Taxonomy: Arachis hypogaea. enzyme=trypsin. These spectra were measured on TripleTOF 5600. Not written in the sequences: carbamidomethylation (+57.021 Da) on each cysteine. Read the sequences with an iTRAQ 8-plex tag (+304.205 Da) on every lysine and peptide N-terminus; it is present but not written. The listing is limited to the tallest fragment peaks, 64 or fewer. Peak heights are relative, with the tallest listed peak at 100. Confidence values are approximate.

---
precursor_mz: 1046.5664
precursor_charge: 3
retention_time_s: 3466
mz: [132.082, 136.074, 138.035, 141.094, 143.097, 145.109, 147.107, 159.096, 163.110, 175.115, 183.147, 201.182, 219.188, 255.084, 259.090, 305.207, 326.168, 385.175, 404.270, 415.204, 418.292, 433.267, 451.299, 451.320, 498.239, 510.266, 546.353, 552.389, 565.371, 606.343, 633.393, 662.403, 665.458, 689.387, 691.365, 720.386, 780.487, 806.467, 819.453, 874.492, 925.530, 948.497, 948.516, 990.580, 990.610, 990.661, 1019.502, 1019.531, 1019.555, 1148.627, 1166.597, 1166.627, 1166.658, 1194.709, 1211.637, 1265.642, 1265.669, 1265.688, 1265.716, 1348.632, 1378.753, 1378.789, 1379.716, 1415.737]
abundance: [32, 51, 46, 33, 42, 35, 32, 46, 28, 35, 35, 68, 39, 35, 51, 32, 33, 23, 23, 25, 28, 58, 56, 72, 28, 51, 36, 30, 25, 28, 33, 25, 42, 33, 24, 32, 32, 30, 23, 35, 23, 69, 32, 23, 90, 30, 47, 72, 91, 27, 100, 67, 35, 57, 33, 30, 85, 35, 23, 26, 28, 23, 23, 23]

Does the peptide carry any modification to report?
No, none to report.

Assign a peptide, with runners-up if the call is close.
QLSGEEAFVLWDTYGFPIDLTK 99%

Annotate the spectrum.
451.320: y1 +K
665.458: y3 +LT
780.487: y4 +D
990.610: y6 +PI
1194.709: y8 +GF
433.267: b1 +Q
546.353: b2 +L
633.393: b3 +S
819.453: b5 +GE
948.497: b6 +E
1019.531: b7 +A
1166.597: b8 +F
1265.669: b9 +V
1378.753: b10 +L
136.074: Imm-Y